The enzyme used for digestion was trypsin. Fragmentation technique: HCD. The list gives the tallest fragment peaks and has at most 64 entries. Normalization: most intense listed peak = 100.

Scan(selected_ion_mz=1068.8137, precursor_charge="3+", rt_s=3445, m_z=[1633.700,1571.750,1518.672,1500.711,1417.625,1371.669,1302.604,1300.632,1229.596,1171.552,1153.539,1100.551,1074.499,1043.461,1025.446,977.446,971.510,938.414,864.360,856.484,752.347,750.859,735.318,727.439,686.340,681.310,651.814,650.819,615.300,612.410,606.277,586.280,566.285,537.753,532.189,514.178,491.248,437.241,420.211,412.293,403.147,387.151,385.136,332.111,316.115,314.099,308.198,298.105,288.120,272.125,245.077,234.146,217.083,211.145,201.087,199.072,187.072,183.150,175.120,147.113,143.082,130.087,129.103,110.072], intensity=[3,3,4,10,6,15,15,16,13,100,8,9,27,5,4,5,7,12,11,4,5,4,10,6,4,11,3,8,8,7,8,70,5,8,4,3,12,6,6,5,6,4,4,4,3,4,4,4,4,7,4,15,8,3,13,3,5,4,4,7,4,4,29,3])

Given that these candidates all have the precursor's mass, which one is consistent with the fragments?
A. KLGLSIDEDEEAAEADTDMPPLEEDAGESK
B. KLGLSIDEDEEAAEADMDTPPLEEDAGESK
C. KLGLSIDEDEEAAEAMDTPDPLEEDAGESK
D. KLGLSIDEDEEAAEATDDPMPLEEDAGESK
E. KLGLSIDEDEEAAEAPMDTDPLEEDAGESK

A. Matched b and y ions stand at 31 for A, 29 for B, 26 for C, 28 for D and 26 for E.

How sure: almost certain, 99%
What each peak is:
mz,ion
129.103,y1-H2O
130.087,y1-NH3
143.082,int. AA
147.113,y1
183.150,int. PL-CO
187.072,int. AD
199.072,int. DT-H2O
201.087,int. EA
211.145,int. PL
217.083,int. DT
234.146,y2
245.077,int. DE
272.125,int. EAA
288.120,int. ADT
298.105,int. EAD-H2O
308.198,int. PPL
314.099,int. DTD-H2O
316.115,int. EAD
332.111,int. DTD
387.151,int. AEAD
403.147,int. ADTD
412.293,b4
420.211,y4
437.241,int. PPLE
491.248,y5
537.753,y10^2
566.285,int. PPLEE
586.280,y11^2
606.277,y6
612.410,b6
615.300,b11^2
650.819,b12^2
681.310,int. PPLEED
686.340,b13^2
727.439,b7
735.318,y7
750.859,b14^2
856.484,b8
864.360,y8
971.510,b9
977.446,y9
1074.499,y10
1100.551,b10
1153.539,y11-H2O
1171.552,y11
1229.596,b11
1300.632,b12
1302.604,y12
1371.669,b13
1417.625,y13
1500.711,b14
1518.672,y14
1571.750,b15
1633.700,y15